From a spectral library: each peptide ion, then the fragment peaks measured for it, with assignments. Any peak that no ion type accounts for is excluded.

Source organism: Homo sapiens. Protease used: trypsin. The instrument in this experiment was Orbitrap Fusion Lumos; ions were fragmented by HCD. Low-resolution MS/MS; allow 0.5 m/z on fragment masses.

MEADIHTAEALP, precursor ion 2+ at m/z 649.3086
1069.4=100.0[b10] 998.4=33.6[b9] 261.1=30.1[b2] 1182.6=29.1[b11] 798.3=26.0[b7]
233.1=22.6[a2] 1051.5=17.6[b10-H2O] 869.2=17.5[b8] 697.3=17.4[b6] 229.2=14.7[y2]
447.1=13.1[b4] 1070.5=12.2[b10 isotope] 851.3=9.9[b8-H2O or y8] 640.2=9.1[prec-H2O 2+] 1164.5=8.8[b11-H2O]
679.3=8.6[b6-H2O] 999.5=8.6[b9 isotope] 1154.6=7.9[a11] 243.2=7.7[b2-H2O]
Estimated probability: 99%